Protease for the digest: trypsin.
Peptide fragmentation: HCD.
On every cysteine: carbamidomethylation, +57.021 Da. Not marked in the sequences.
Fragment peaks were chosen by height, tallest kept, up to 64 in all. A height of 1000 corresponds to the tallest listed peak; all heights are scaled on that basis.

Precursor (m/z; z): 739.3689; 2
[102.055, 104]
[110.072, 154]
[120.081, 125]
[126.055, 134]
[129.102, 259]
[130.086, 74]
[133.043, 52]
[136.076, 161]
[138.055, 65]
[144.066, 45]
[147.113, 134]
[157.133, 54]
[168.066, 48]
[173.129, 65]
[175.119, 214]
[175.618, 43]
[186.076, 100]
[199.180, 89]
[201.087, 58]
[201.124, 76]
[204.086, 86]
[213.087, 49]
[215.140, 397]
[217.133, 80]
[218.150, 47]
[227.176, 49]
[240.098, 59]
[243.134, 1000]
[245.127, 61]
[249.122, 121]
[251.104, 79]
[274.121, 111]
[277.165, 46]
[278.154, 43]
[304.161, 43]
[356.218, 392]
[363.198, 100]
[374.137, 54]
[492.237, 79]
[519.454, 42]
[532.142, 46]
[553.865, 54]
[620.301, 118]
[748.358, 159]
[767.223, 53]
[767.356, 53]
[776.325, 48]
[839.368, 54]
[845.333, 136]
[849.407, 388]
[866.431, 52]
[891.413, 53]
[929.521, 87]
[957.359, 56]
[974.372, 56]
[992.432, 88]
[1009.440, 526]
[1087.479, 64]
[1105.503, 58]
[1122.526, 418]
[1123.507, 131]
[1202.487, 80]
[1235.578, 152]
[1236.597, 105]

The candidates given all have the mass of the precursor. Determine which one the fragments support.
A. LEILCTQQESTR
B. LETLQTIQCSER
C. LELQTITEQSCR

Choice A (LEILCTQQESTR). Matched fragment ions of the b and y series: 10 for A, 3 for B and 4 for C.

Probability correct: 99%
Annotation:
  243.134 b2
  1009.440 y8
  1122.526 y9
  215.140 a2
  356.218 b3
  849.407 y7
  175.119 y1
  748.358 y6
  620.301 y5
  274.121 internal LC
  102.055 immonium E
  363.198 y3
  199.180 internal IL-CO
  492.237 y4
  1105.503 y9-NH3
  133.043 immonium C(cam)
  227.176 internal IL